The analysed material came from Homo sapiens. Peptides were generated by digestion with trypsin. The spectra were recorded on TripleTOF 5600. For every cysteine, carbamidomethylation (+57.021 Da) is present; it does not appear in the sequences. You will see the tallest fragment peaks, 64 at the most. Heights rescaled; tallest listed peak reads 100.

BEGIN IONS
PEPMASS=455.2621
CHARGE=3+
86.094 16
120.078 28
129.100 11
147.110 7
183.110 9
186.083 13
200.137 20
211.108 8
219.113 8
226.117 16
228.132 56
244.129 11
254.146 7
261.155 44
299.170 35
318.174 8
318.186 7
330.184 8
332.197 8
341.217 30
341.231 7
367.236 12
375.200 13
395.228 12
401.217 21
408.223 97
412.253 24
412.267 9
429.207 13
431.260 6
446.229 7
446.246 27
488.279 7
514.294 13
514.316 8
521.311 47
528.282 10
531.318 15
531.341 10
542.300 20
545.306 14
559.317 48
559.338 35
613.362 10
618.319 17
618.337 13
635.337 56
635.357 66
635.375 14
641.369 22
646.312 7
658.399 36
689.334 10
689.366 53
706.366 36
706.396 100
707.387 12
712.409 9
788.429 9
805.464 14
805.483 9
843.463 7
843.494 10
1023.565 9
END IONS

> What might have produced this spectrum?
1. LNLAFVANLFNK (99%)

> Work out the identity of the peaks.
86.09 imm L/I; 147.11 y1; 200.14 a2; 211.11 b2-NH3; 219.11 internal-AF; 228.13 b2; 244.13 y2-NH3; 261.16 y2; 299.17 internal-NLA; 318.17 y5^2; 332.20 internal-LAF; 341.22 b3; 375.20 internal-NLF; 395.23 b4-NH3; 408.22 y3; 412.25 b4; 521.31 y4; 542.30 b5-NH3; 559.32 b5; 618.32 y5-NH3; 635.36 y5; 641.37 b6-NH3; 658.40 b6; 689.37 y6-NH3; 706.40 y6; 712.41 b7-NH3; 788.43 y7-NH3; 805.46 y7; 843.46 b8; 1023.57 y9